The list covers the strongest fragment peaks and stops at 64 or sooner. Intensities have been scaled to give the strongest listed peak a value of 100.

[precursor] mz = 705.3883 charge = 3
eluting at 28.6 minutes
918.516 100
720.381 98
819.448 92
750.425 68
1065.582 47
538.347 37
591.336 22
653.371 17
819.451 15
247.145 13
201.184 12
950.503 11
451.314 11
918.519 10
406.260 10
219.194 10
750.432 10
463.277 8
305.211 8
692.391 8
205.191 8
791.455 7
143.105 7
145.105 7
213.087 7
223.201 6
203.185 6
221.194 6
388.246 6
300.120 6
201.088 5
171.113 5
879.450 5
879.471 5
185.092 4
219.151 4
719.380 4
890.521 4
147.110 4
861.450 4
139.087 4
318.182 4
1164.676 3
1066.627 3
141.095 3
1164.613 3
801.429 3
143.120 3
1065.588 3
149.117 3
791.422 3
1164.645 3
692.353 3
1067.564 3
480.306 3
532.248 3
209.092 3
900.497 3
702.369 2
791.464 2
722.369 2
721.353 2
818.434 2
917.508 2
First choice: (+304.21)-TGQEVVFVAEPDSK(+304.21)
Posterior probability: 0.99
Elemental formula: C80[13C]14H152N22[15N]2O30
Calculated mass: 2113.1517 Da
Mass error: -4.1 ppm
Cleavages seen: 13 of 13
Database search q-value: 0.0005
Protein's organism: Felis catus
Order not fixed by the main ion series: none
Fragment annotation:
  451.314 y1
  538.347 y2
  653.371 y3
  750.432 y4
  879.471 y5
  950.503 y6
  406.260 b1
  463.277 b2
  591.336 b3
  720.381 b4
  819.451 b5
  918.519 b6
  1065.588 b7
  1164.645 b8
  318.182 y3-H2O++
  861.450 y5-H2O
  702.369 b4-H2O
  801.429 b5-H2O
  900.497 b6-H2O
  791.455 a5
  890.521 a6
  300.120 internal PDS
  305.211 cleaved tag

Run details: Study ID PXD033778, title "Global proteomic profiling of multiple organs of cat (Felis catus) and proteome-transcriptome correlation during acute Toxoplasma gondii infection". Species: Felis catus. Sample details: time: 7 days post-infection. Digestion: trypsin. Measurements were performed with TripleTOF 5600 as the instrument.